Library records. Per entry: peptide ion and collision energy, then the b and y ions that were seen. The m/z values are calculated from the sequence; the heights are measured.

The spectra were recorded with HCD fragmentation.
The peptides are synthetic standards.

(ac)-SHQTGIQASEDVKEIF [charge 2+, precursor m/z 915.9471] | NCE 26
166.0863	50	y_1
267.1088	110	b_2
395.1674	270	b_3
408.2129	40	y_3
496.2150	180	b_4
536.3079	180	y_4
553.2365	80	b_5
635.3763	110	y_5
666.3206	250	b_6
712.3442	60	b_13^2+
776.8655	999	b_14^2+
794.3792	190	b_7
833.4076	629	b_15^2+
851.4258	90	y_15^2+
865.4163	190	b_8
966.4778	50	y_8
1037.5150	60	y_9
1081.4908	100	b_10
1196.5178	200	b_11
1295.5862	270	b_12
1335.6791	60	y_12
1436.7268	70	y_13

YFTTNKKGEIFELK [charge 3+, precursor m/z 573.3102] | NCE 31
147.1128	110	y_1
260.1969	200	y_2
311.1390	140	b_2
389.2395	40	y_3
412.1867	10	b_3
482.2791	10	y_8^2+
536.3079	80	y_4
603.3481	180	y_10^2+
649.3920	50	y_5
653.8719	210	y_11^2+
704.3958	999	y_12^2+
777.9299	380	y_13^2+
778.4345	280	y_6
835.4560	130	y_7
1205.6888	20	y_10

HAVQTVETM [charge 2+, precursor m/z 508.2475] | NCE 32
150.0583	999	y_1
209.1033	380	b_2
218.6188	30	b_4^2+
251.1060	819	y_2
269.1426	80	b_5^2+
308.1717	240	b_3
318.6768	30	b_6^2+
380.1486	40	y_3
383.1981	270	b_7^2+
436.2303	350	b_4
537.2780	569	b_5
636.3464	440	b_6
765.3890	919	b_7
866.4366	80	b_8

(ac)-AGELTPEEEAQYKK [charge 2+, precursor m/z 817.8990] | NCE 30
147.1128	50	y_1
171.0764	110	b_2
275.2078	60	y_2
300.1190	999	b_3
413.2031	380	b_4
438.2711	70	y_3
514.2507	230	b_5
561.2773	300	y_9^2+
566.3297	50	y_4
611.8011	90	y_10^2+
637.3668	90	y_5
668.3432	20	y_11^2+
766.4094	60	y_6
895.4520	80	y_7
1024.4945	60	y_8
1121.5474	699	y_9
1222.5950	160	y_10
1335.6791	50	y_11

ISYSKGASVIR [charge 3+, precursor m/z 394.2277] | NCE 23
175.1190	30	y_1
201.1234	130	b_2
288.2030	20	y_2
365.7321	80	y_7^2+
387.2714	10	y_3
409.2481	160	y_8^2+
474.3035	30	y_4
490.7798	450	y_9^2+
534.2958	999	y_10^2+
545.3406	10	y_5
602.3621	90	y_6
730.4570	10	y_7
817.4890	30	y_8

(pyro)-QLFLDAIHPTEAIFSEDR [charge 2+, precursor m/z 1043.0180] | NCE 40
175.1190	649	y_1
225.1234	30	b_2
290.1459	110	y_2
372.1918	509	b_3
485.2758	270	b_4
506.2205	60	y_4
600.3028	559	b_5
651.3097	50	y_11^2+
653.2889	100	y_5
671.3399	120	b_6
766.3730	40	y_6
784.4240	30	b_7
837.4101	140	y_7
921.4828	40	b_8
966.4527	70	y_8
1067.5004	90	y_9
1164.5531	999	y_10
1301.6121	140	y_11
1414.6962	40	y_12
1600.7601	30	y_14

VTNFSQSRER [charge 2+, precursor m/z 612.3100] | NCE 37
175.1190	856	y_1
201.1234	357	b_2
304.1616	143	y_2
315.1663	214	b_3
338.1803	999	y_5^2+
381.6963	143	y_6^2+
455.2305	285	y_7^2+
512.2520	571	y_8^2+
547.2947	71	y_4
562.7758	928	y_9^2+
675.3533	71	y_5
762.3853	285	y_6
909.4537	71	y_7
920.4584	143	b_8
1023.4966	143	y_8
1049.5011	214	b_9

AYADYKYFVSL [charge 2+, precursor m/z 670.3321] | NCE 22
132.1019	120	y_1
219.1339	999	y_2
235.1077	490	b_2
306.1448	140	b_3
318.2024	80	y_3
421.1718	100	b_4
465.2708	10	y_4
511.7346	40	b_8^2+
553.2819	20	y_9^2+
561.2687	70	b_9^2+
584.2351	90	b_5
628.3341	20	y_5
634.8135	40	y_10^2+
712.3301	30	b_6
756.4291	100	y_6
875.3934	70	b_7
919.4924	140	y_7
1022.4618	230	b_8
1034.5193	240	y_8
1105.5564	549	y_9
1121.5303	749	b_9
1208.5623	100	b_10

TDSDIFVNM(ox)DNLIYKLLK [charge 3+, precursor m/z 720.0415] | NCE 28
147.1128	100	y_1
217.0819	729	b_2
260.1969	80	y_2
304.1139	90	b_3
373.2809	90	y_3
389.2653	10	y_6^2+
419.1409	370	b_4
501.3759	70	y_4
532.2249	120	b_5
560.3422	20	y_9^2+
633.8599	30	y_10^2+
664.4392	130	y_5
679.2933	40	b_6
690.8814	370	y_11^2+
740.4156	420	y_12^2+
777.5233	130	y_6
778.3618	20	b_7
813.9498	999	y_13^2+
870.4919	290	y_14^2+
890.6074	40	y_7
893.4218	10	b_15^2+
928.0053	200	y_15^2+
971.5214	759	y_16^2+
1004.6503	80	y_8
1029.0348	150	y_17^2+
1119.6772	80	y_9
1266.7126	40	y_10
1380.7555	130	y_11
1479.8240	40	y_12
1657.7415	10	b_14

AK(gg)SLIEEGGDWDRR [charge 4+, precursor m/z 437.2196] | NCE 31
166.1137	160	y_2^2+
175.1190	130	y_1
314.1823	90	b_2
316.6668	340	y_4^2+
331.2201	210	y_2
374.1803	30	y_5^2+
401.2143	120	b_3
402.6910	90	y_6^2+
431.2017	749	y_7^2+
446.2470	10	y_3
495.7230	639	y_8^2+
514.2984	400	b_4
560.2443	999	y_9^2+
616.7864	270	y_10^2+
627.3824	120	b_5
632.3263	30	y_4
673.3284	20	y_11^2+
716.8444	50	y_12^2+
756.4250	30	b_6

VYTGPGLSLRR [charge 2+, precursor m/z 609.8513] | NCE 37
175.1190	869	y_1
263.1390	739	b_2
364.1867	90	b_3
399.7509	490	y_7^2+
428.2616	709	y_8^2+
478.7854	999	y_9^2+
531.3362	80	y_4
560.3171	819	y_10^2+
688.3665	30	b_7
701.4417	60	y_6
798.4944	240	y_7
855.5159	280	y_8
956.5636	430	y_9
1044.5836	170	b_10
1119.6270	70	y_10

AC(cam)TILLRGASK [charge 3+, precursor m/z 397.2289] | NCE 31
147.1128	320	y_1
232.0750	170	b_2
234.1448	140	y_2
316.1979	110	y_6^2+
362.2034	50	y_4
372.7400	340	y_7^2+
429.2820	360	y_8^2+
443.2524	30	b_8^2+
479.8058	569	y_9^2+
518.3045	120	y_5
559.8212	170	y_10^2+
631.3886	410	y_6
744.4727	999	y_7
857.5567	180	y_8
958.6044	40	y_9

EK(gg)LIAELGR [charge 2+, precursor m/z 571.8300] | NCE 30
175.1190	40	y_1
232.1404	150	y_2
345.2245	220	y_3
372.1878	160	b_2
474.2671	260	y_4
485.2718	130	b_3
507.3087	70	y_8^2+
545.3042	999	y_5
598.3559	30	b_4
658.3882	759	y_6
669.3930	10	b_5
771.4723	879	y_7